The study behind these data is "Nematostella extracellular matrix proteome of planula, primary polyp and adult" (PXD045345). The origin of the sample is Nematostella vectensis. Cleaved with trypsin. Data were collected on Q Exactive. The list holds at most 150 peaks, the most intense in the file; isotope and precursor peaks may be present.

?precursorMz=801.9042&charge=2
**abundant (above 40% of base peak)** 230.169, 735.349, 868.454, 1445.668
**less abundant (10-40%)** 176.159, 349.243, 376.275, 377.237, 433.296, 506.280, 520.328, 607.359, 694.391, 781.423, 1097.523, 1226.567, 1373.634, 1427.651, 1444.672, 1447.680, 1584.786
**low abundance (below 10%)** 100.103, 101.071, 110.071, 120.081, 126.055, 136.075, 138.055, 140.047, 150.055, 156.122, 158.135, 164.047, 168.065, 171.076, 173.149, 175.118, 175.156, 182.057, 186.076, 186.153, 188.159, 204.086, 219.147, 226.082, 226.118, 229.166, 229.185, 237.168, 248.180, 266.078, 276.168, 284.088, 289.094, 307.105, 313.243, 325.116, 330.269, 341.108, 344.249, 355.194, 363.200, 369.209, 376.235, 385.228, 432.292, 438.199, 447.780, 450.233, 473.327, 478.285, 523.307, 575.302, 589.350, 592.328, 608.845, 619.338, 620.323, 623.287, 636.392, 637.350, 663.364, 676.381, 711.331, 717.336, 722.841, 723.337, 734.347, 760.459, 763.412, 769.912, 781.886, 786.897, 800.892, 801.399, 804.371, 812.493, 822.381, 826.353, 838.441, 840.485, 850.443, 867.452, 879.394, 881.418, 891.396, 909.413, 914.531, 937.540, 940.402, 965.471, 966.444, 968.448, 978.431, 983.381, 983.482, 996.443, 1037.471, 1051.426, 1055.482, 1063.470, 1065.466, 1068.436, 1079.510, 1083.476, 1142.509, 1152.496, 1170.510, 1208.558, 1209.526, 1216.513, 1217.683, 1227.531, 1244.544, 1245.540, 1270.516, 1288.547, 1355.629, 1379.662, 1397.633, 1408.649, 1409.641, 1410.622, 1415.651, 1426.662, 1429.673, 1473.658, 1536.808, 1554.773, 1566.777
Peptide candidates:
#1 (tmt)-FENDSSSSSGK(tmt) (very high)
Chemical formula: C61[13C]8H109N15[15N]2O26
Calculated mass: 1601.7939 Da
Error: -0.0 ppm
Explained intensity: 57%
Protein: Phosphonoacetaldehyde hydrolase (NEMVEDRAFT_v1g244396, A7SCZ3)
Taxon: Nematostella vectensis
Observed mass: 1601.794 Da
Stretches of unproven order: none
Fragment assignments:
ion	m/z
whole tag	230.169
b4+	735.349
y7+	868.454
b1+	377.237
b2+	506.280
y9+	1097.523
y2+	433.296
y10+	1226.567
a1+	349.243
y3+	520.328
y1+	376.275
y4+	607.359
y5+	694.391
y6+	781.423
y8+	983.482
b3+	620.323
b5+	822.381
a2+	478.285
b6+	909.413
b7+	996.443
b8+	1083.476
b9+	1170.510
b10+	1227.531
y10-H2O+	1208.558
a8+	1055.482
a6+	881.418
b9-H2O+	1152.496
a3+	592.328
b8-H2O+	1065.466
y7-H2O+	850.443
a9+	1142.509
a7+	968.448
b10-H2O+	1209.526
b7-H2O+	978.431
y8-H2O+	965.471
b6-H2O+	891.396
y9-H2O+	1079.510
y4-H2O+	589.350
y5-H2O+	676.381
y6-H2O+	763.412
b5-H2O+	804.371
imm. F	120.081
b4-H2O+	717.336